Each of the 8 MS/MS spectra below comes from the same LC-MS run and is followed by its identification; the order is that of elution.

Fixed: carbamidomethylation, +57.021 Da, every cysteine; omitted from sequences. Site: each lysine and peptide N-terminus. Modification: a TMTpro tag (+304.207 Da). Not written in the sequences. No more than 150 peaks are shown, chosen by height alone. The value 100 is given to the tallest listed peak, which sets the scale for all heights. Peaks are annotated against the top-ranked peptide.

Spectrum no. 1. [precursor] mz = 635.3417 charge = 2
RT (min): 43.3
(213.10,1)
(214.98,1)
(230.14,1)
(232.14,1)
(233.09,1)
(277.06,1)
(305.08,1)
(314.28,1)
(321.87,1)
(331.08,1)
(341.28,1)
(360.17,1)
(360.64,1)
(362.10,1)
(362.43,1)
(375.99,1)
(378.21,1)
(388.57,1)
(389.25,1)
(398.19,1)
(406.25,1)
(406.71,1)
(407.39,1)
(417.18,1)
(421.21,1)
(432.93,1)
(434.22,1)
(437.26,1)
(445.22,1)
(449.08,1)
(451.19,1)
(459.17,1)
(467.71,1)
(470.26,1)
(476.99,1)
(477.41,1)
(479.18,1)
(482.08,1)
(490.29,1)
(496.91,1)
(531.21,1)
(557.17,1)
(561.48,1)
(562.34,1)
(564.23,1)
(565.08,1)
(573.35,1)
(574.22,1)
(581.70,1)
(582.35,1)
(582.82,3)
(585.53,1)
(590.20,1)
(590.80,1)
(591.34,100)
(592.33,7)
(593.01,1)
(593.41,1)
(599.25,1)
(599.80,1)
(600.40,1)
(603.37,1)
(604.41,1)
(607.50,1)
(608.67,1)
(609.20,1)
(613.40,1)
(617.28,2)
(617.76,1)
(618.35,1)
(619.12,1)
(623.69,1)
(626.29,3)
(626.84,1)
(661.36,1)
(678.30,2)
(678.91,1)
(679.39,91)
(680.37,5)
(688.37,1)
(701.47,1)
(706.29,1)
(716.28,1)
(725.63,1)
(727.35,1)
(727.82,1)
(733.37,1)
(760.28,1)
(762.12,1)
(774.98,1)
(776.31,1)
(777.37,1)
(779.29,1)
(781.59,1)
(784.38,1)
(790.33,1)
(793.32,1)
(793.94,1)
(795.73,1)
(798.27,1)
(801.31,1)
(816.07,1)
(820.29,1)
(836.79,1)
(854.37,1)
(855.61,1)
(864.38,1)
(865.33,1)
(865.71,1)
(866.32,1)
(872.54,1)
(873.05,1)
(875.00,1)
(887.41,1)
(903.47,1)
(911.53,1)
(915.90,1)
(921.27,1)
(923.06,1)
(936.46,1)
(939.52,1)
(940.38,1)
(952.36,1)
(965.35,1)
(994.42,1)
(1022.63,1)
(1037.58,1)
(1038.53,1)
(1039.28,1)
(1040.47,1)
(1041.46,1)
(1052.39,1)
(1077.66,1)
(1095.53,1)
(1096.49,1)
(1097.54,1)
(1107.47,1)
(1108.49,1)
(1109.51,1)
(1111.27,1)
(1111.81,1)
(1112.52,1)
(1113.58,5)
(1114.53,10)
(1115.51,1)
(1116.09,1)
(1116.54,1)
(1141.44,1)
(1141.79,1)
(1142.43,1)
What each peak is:
y5+ 591.34
b4+ 679.39
y5+ 13C 592.33
b4+ 13C 680.37
p-H2O++ 626.29
Potential peptides:
- TASDPYVGR, probability 90%
Modifications: only the fixed ones
Precursor mass error: +0.2 ppm
Order not fixed by the main ion series: T1-D4, P5-R9

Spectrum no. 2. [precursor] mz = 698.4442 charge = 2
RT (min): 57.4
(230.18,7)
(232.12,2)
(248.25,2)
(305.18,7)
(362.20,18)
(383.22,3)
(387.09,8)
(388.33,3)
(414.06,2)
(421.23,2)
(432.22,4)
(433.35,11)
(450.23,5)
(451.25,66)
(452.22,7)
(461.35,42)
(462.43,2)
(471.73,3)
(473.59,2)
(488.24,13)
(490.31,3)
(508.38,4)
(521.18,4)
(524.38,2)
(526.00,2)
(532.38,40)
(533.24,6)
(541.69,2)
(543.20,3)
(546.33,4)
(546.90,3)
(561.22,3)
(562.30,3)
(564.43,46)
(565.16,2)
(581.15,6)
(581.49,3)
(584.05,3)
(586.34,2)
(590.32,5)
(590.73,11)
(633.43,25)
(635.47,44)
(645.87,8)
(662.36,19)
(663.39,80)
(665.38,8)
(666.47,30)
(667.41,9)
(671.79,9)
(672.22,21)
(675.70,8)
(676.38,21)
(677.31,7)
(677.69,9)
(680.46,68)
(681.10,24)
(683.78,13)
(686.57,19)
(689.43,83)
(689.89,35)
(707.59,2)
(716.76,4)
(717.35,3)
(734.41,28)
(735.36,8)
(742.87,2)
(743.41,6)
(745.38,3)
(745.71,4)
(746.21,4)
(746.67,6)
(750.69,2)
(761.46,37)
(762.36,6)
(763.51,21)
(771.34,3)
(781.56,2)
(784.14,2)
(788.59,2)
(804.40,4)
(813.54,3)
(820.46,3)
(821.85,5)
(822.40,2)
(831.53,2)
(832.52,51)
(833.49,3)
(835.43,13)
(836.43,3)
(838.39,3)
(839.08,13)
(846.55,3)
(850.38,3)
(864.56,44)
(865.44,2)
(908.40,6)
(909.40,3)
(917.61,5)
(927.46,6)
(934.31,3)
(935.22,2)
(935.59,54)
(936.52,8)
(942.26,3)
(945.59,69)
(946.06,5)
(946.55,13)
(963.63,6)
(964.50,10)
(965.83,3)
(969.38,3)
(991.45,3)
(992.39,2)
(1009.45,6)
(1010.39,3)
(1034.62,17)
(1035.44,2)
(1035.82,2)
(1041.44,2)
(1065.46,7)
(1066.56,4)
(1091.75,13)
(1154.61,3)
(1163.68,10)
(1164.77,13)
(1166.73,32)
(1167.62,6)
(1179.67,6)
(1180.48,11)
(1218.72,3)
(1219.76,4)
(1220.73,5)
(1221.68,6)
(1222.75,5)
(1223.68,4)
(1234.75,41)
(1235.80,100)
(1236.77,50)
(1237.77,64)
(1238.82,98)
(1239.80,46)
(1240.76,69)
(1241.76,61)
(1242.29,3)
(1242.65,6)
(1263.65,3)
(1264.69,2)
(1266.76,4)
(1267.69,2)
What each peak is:
p-H2O++ 689.43
b7+ 945.59
y1+ 451.25
y6+ 935.59
b6+ 832.52
y2+ 564.43
y5+ 864.56
y3+ 635.47
b2+ 461.35
b3+ 532.38
b5+ 761.46
b4+ 633.43
y4+ 763.51
b1+ 362.20
y7+ 1034.62
a2+ or y1-H2O+ 433.35
y6+ 13C 936.52
y1+ 13C 452.22
b3+ 13C 533.24
b5+ 13C 762.36
b5-H2O+ 743.41
b6+ 13C 833.49
y5-H2O+ 846.55
b2+ 13C 462.43
y5+ 13C 865.44
y7+ 13C 1035.44
Potential peptides:
- GVATQALK, probability 99%
Modifications: only the fixed ones
Precursor mass error: -0.3 ppm
From protein: VWFA domain-containing protein (KY5_4166c, A0A291QCI0)
Order not fixed by the main ion series: none

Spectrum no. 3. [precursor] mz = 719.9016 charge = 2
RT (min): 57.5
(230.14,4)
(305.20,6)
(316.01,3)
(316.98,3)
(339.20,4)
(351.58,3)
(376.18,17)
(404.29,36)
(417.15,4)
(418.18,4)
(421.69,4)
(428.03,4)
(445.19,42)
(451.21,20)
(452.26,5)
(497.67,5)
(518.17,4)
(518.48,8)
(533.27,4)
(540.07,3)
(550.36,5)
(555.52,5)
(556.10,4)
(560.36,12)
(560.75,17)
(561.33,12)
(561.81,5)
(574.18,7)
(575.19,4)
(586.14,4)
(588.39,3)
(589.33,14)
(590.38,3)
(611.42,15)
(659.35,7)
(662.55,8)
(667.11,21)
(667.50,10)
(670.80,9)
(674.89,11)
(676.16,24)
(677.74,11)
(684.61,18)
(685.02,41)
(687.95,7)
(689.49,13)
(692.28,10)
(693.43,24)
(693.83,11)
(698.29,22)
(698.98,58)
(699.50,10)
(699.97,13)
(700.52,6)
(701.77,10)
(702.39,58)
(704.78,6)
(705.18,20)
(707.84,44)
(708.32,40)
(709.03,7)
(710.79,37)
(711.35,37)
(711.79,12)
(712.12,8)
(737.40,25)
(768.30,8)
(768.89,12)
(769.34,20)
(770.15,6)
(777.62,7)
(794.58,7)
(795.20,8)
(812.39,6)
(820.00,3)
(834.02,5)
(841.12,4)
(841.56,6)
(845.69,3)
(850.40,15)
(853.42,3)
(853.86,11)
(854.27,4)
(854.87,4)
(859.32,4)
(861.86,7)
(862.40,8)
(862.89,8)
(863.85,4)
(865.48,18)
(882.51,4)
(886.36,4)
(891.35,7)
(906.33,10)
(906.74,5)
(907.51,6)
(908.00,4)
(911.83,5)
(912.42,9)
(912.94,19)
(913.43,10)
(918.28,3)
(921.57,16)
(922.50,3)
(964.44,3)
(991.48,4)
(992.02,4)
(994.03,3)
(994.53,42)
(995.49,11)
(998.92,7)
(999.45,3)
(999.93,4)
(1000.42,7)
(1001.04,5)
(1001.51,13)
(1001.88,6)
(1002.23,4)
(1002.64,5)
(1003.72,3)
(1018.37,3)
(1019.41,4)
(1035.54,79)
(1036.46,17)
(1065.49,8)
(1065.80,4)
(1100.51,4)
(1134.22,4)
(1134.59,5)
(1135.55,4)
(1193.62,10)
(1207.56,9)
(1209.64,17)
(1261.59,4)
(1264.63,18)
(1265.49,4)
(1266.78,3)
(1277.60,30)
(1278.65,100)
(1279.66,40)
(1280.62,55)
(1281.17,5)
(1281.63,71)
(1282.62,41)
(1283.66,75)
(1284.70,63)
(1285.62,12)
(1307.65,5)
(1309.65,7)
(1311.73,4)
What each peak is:
y9+ 1035.54
b4+ 702.39
y4+ 445.19
b6+ 994.53
p-H2O++ 710.79
b1+ 404.29
y6+ 737.40
b9+ 1264.63
b5+ 865.48
a1+ 376.18
y9+ 13C 1036.46
y8+ 921.57
y7+ 850.40
b3+ 589.33
b6+ 13C 995.49
b8+ 1193.62
b7+ 1065.49
b9+ 13C 1265.49
y8+ 13C 922.50
b3+ 13C 590.38
Potential peptides:
- VNAIYEAQAR, probability 99%
Modifications: only the fixed ones
Precursor mass error: -1.0 ppm
From protein: SGNH/GDSL hydrolase family protein (KY5_4180c, A0A291QCA3)
Order not fixed by the main ion series: none

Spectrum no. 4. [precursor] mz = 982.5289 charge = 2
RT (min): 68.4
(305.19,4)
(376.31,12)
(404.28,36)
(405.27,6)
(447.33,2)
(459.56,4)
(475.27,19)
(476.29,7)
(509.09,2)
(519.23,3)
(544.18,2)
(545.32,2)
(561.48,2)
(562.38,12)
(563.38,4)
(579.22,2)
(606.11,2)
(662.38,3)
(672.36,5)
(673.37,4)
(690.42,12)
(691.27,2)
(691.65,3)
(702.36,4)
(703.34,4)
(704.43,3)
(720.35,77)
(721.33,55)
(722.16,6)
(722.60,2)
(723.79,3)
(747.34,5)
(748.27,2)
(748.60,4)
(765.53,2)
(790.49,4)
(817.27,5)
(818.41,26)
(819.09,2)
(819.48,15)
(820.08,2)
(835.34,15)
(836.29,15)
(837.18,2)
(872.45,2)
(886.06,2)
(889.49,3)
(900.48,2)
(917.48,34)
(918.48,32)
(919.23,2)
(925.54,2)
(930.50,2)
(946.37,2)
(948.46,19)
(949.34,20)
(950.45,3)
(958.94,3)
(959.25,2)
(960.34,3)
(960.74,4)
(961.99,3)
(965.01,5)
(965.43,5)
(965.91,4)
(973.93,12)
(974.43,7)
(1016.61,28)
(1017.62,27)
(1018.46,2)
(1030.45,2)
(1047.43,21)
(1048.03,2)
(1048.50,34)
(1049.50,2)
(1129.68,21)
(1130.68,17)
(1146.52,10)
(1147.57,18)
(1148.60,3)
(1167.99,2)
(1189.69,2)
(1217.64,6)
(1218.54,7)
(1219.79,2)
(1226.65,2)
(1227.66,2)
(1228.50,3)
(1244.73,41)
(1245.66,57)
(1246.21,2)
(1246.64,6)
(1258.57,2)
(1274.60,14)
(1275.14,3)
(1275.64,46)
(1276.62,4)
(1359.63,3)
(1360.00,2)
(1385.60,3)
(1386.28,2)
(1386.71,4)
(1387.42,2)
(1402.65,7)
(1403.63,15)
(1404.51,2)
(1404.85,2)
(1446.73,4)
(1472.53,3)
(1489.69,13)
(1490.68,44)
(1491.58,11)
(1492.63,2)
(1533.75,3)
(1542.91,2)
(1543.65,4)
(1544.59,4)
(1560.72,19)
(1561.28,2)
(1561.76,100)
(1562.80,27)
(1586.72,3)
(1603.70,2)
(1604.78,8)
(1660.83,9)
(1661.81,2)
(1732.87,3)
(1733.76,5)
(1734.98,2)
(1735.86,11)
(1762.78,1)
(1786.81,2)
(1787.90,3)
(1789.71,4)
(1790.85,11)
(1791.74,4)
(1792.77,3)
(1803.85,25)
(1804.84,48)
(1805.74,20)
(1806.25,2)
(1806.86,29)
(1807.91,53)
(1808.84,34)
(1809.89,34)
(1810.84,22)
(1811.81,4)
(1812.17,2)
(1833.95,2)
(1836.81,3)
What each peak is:
y6+ 720.35
b10+ 1244.73
b1+ 404.28
b7+ 917.48
b8+ 1016.61
b6+ 818.41
y9+ 1047.43
b9+ 1129.68
b2+ 475.27
y8+ 948.46
y15+ 1560.72
b9+ 13C 1130.68
y7+ 835.34
y12+ 1274.60
y14+ 1489.69
b4+ 690.42
b3+ 562.38
a1+ 376.31
y10+ 1146.52
y13+ 1402.65
b2+ 13C 476.29
b1+ 13C 405.27
y11+ 1217.64
y7-H2O+ 817.27
b5+ 747.34
b4-H2O+ 672.36
b3+ 13C 563.38
y6-NH3+ 703.34
a6+ 790.49
y6-H2O+ 702.36
y13-NH3+ 1385.60
a7+ 889.49
a4+ 662.38
y4+ 519.23
a2+ 447.33
b5+ 13C 748.27
b7-NH3+ 900.48
b10-NH3+ 1227.66
y9-NH3+ 1030.45
b4+ 13C 691.27
y8-H2O+ 930.50
b10-H2O+ 1226.65
Potential peptides:
- VASQGAVVIDNSSAWR, probability 99%
Modifications: only the fixed ones
Precursor mass error: -0.8 ppm
From protein: Aspartate-semialdehyde dehydrogenase (asd, A0A291Q8I2)
Order not fixed by the main ion series: N11-S12, S13-R16

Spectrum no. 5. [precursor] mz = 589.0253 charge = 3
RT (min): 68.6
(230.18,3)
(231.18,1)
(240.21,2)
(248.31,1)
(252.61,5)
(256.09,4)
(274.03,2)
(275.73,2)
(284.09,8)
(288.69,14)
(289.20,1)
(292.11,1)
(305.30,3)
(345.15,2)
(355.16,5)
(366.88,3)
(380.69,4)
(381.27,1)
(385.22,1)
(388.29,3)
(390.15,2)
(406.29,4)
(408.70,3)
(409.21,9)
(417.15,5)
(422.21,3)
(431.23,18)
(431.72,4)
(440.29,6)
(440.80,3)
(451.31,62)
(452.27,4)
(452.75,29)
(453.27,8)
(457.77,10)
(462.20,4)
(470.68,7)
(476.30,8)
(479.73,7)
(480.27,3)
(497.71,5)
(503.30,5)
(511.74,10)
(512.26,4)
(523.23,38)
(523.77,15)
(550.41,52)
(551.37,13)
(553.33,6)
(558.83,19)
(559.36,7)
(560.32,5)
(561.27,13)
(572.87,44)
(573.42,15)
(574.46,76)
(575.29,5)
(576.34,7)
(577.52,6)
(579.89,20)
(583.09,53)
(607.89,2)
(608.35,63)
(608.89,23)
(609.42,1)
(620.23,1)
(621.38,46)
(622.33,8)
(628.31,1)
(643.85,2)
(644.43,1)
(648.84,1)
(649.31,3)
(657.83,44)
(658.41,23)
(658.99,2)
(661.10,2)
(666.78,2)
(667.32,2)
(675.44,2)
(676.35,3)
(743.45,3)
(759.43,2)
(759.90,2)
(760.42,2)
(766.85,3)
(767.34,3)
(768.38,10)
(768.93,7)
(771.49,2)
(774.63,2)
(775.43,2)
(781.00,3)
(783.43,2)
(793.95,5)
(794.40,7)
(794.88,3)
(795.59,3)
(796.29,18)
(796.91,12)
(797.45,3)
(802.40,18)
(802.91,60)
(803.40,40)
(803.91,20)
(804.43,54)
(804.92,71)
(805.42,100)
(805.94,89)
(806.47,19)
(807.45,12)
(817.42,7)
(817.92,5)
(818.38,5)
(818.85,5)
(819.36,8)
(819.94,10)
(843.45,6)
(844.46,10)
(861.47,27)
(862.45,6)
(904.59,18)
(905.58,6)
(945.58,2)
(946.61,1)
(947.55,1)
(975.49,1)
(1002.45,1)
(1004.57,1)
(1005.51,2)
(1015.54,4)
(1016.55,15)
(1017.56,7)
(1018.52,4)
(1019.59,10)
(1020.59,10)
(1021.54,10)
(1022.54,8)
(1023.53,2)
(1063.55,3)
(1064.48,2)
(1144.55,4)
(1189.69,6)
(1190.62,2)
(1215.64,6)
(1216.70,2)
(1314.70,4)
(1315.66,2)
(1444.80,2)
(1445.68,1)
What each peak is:
b8++ 608.35
y1+ 451.31
p-H2O+++ 583.09
y2+ 550.41
y3+ 621.38
b9++ 657.83
b7++ 572.87
y5++ 452.75
b5+ 861.47
b5++ 431.23
y5+ 904.59
b2++ 288.69
y2+ 13C 551.37
y4+ 807.45
b5-NH3+ 844.46
y3+ 13C 622.33
b6++ 479.73
b2+ 576.34
b8+ 1215.64
b5+ 13C 862.45
b5-H2O+ 843.45
y5+ 13C 905.58
y8+ 1189.69
y6++ 503.30
y1+ 13C 452.27
b7+ 1144.55
b9+ 1314.70
b4-NH3+ 743.45
b4+ 760.42
y8+ 13C 1190.62
b9+ 13C 1315.66
b8+ 13C 1216.70
Potential peptides:
- RDLATPWAVK, probability 99%
Modifications: only the fixed ones
Precursor mass error: -0.1 ppm
From protein: Mannose-1-phosphate guanylyltransferase / Phosphomannomutase (KY5_1117c, A0A291Q3S1)
Order not fixed by the main ion series: R1-D2, L3-A4

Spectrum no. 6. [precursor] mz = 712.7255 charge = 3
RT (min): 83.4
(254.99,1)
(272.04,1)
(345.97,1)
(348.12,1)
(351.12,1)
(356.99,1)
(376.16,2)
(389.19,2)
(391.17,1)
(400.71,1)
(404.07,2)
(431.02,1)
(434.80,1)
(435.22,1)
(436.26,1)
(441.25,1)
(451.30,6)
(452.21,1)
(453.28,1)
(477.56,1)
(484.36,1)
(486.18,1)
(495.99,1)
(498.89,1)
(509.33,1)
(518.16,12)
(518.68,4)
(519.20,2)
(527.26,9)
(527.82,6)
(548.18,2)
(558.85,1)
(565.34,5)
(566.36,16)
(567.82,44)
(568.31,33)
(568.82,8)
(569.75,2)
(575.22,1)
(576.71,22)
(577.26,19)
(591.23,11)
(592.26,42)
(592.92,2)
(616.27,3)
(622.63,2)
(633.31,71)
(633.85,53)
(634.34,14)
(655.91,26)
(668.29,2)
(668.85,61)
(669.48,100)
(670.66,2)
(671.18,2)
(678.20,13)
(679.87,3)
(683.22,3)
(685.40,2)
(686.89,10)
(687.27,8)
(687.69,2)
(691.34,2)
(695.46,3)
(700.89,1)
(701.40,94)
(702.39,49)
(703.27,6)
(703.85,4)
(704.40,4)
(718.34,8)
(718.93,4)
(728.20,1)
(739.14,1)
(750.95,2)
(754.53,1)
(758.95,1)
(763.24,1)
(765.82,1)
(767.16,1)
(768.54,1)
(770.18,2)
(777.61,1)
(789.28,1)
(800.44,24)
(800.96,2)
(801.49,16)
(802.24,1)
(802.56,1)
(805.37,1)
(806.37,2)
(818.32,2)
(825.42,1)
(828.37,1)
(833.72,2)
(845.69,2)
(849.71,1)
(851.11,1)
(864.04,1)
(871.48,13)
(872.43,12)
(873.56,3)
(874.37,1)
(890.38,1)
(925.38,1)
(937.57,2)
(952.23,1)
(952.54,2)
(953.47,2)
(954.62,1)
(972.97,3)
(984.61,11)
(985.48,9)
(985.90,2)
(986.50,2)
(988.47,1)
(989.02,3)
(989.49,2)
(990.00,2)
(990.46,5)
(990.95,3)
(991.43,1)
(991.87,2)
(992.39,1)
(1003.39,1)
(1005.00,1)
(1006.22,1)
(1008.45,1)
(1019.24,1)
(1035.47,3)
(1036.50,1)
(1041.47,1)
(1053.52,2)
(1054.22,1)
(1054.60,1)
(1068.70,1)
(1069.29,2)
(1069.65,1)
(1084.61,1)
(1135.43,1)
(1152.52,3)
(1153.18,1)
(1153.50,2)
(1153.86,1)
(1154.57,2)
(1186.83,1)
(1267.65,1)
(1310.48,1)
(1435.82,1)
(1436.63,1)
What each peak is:
y6+ 701.40
b10++ 633.31
b11++ 668.85
y6+ 13C 702.39
b9-H2O++ 567.82
y7+ 800.44
b9++ 576.71
y8+ 871.48
a4+ 591.23
y9+ 984.61
b8++ 527.26
b12++ 718.34
b8-H2O+ 1035.47
b9+ 1152.52
b8+ 1053.52
b1+ 376.16
y3+ 389.19
b8-H2O+ 13C 1036.50
Potential peptides:
- AADGADFTVLAVPSQTLR, probability 90%
Modifications: only the fixed ones
Precursor mass error: -0.0 ppm
From protein: Glycerol-3-phosphate dehydrogenase [NAD(P)+] (gpsA, A0A291QH40)
Order not fixed by the main ion series: A2-T8, P13-Q15, T16-R18

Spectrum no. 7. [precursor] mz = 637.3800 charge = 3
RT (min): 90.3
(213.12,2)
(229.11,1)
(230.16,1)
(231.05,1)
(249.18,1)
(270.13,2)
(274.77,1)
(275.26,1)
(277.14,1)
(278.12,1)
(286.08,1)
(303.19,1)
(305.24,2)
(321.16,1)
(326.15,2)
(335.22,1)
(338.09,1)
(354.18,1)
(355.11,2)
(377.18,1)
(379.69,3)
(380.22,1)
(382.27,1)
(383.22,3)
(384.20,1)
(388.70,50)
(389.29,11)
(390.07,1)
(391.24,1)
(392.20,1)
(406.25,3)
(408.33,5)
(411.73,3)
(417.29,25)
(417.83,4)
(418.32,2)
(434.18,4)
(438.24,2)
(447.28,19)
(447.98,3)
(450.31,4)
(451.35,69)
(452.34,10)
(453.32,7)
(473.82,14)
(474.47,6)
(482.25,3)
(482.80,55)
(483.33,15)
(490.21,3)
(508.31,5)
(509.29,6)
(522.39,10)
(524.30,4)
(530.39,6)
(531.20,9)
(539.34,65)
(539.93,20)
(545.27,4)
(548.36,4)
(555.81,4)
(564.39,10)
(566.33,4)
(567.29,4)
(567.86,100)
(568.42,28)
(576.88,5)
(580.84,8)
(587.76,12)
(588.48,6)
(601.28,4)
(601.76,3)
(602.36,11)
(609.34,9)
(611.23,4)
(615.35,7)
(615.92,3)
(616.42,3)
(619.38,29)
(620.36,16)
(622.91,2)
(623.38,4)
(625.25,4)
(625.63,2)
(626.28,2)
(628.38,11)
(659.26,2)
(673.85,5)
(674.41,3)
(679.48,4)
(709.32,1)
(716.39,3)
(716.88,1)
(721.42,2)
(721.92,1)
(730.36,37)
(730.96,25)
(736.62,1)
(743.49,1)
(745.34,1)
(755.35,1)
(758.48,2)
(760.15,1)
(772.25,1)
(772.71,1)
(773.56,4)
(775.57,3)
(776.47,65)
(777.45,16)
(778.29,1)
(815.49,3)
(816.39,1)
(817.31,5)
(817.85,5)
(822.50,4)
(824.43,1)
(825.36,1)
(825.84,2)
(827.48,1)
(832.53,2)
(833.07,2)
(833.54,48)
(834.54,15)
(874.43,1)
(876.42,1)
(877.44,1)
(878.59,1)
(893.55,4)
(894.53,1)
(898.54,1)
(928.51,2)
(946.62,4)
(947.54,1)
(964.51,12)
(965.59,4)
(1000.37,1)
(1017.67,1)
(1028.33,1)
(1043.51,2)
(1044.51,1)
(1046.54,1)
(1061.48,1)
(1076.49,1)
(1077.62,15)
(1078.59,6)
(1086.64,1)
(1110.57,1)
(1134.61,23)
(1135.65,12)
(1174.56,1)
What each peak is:
b9++ 567.86
y1+ 451.35
b8++ 539.34
y4+ 776.47
b7++ 482.80
y4++ 388.70
y5+ 833.54
b12++ or y12++ 730.36
y5++ 417.29
b9+ 1134.61
b6++ 447.28
y4+ 13C 777.45
b8+ 1077.62
y5+ 13C 834.54
y6++ or b7-H2O++ 473.82
b7+ 964.51
b9+ 13C 1135.65
y2+ 564.39
b8+ 13C 1078.59
y7++ 509.29
b11++ 673.85
y6+ 946.62
b5+ 822.50
b6+ 893.55
b7+ 13C 965.59
y3+ 679.48
y5-H2O+ 815.49
y4-H2O+ 758.48
y6+ 13C 947.54
b6+ 13C 894.53
y5-H2O+ 13C 816.39
Potential peptides:
- FEAGIAALGPDLK, probability 99%
Modifications: only the fixed ones
Precursor mass error: +0.6 ppm
From protein: Argininosuccinate synthase (argG, A0A291Q4F0)
Order not fixed by the main ion series: F1-I5

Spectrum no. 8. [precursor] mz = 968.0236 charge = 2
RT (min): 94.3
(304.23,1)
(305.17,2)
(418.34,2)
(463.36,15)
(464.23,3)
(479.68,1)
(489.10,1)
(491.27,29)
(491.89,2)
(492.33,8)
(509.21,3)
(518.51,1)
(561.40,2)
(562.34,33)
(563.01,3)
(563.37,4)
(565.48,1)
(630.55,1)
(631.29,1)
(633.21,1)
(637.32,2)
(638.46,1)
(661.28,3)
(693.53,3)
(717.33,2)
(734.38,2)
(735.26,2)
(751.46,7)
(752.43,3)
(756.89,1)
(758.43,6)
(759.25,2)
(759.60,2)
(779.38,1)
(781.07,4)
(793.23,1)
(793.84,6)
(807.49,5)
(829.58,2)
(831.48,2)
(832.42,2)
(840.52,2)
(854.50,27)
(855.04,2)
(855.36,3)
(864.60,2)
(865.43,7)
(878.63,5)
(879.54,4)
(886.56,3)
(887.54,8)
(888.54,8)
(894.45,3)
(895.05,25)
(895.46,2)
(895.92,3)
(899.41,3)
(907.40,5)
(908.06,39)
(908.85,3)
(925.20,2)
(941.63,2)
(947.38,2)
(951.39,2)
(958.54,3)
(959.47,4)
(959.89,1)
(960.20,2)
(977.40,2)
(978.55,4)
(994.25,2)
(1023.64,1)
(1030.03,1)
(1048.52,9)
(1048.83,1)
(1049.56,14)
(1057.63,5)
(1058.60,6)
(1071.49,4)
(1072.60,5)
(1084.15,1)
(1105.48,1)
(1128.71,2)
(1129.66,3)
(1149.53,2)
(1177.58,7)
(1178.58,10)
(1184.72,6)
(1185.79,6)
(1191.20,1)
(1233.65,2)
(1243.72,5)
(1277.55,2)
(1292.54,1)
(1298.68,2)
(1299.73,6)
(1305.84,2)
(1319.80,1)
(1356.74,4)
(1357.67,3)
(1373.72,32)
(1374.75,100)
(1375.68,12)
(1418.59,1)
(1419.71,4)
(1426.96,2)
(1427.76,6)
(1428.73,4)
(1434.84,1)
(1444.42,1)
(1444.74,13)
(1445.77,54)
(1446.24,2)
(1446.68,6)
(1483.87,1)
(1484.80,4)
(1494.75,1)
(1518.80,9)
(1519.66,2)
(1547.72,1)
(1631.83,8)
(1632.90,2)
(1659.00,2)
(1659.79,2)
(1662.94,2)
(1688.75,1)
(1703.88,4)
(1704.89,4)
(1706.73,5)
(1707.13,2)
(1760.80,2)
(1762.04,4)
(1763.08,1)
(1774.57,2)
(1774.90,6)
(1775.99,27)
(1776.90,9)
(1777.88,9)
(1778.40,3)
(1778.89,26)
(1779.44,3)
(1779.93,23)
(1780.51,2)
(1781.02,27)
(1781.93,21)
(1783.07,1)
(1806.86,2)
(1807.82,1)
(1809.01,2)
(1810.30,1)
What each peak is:
b2+ 562.34
y13+ 1373.72
b1+ 491.27
a1+ 463.36
y14+ 1444.74
y10+ 1048.52
b5+ 887.54
y11+ 1177.58
y7+ 751.46
y14-NH3+ 1427.76
b8+ 1184.72
b4+ 758.43
b8+ 13C 1185.79
y14-NH3+ 13C 1428.73
b13+ 13C 1704.89
b13+ 1703.88
y13-NH3+ 1356.74
y7+ 13C 752.43
y13-NH3+ 13C 1357.67
y5+ 509.21
b6+ 958.54
y6+ 637.32
y7-NH3+ 734.38
b4+ 13C 759.25
b9+ 1298.68
y6+ 13C 638.46
Potential peptides:
- WAPVEALLNQGGYGR, probability 99%
Modifications: only the fixed ones
Precursor mass error: -0.4 ppm
From protein: Putative Nudix-like regulator (KY5_5950, A0A291QHD8)
Order not fixed by the main ion series: P3-V4, G11-Y13, G14-R15

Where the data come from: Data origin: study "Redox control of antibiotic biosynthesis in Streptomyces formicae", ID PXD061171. The sample under study is from Streptomyces formicae. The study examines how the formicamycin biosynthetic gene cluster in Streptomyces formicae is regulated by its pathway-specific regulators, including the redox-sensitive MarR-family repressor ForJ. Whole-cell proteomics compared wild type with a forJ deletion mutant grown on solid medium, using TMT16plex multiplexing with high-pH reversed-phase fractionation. Sample details: material: whole-cell biomass; medium: SFM agar; time: 5 days growth. The enzyme used for digestion was trypsin. Data were collected with CID fragmentation on Orbitrap Eclipse. Fragment tolerance: 0.5 m/z.